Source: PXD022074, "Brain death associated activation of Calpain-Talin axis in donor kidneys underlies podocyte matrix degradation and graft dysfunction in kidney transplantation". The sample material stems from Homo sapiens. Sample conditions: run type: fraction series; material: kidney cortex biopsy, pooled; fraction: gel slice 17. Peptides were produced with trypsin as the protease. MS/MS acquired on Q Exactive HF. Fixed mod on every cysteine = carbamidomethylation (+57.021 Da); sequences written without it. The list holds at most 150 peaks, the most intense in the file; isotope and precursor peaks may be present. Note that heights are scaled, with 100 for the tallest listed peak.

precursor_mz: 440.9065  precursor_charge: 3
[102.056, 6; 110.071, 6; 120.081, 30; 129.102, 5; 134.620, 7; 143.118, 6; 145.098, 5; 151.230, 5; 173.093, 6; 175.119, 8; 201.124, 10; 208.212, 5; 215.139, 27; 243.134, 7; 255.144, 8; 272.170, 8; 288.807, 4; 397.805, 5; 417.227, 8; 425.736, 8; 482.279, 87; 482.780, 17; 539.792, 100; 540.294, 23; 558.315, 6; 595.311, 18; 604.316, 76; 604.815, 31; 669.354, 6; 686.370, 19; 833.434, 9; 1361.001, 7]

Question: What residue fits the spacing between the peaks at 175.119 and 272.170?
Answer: Taking the difference yields 97.051, in agreement with proline (P), residue mass 97.053.

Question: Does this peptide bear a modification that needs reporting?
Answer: Modifications to report: none.

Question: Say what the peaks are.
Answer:
* 539.792 = y8(2+)
* 482.279 = y7(2+)
* 604.316 = y9(2+)
* 604.815 = y9(2+) iso1
* 120.081 = immonium F
* 215.139 = a2
* 540.294 = y8(2+) iso1
* 686.370 = y5-NH3
* 595.311 = y9-H2O(2+)
* 482.780 = y7(2+) iso1
* 833.434 = y6-NH3
* 417.227 = y6-NH3(2+)
* 425.736 = y6(2+)
* 272.170 = y2
* 255.144 = y2-NH3
* 175.119 = y1
* 243.134 = b2
* 558.315 = y4-NH3
* 102.056 = immonium E

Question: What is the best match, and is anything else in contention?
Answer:
- LEDLFQRFPR - very high, 99%

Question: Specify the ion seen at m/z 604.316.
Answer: The peak at m/z 604.316 comes from y9(2+), that is, the last 9 residues (EDLFQRFPR), charge 2+.

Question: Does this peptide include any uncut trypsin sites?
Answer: 1 missed, following R7.

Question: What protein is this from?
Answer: Lysophospholipase D GDPD3 (GDPD3, Q7L5L3), residues 135 to 144.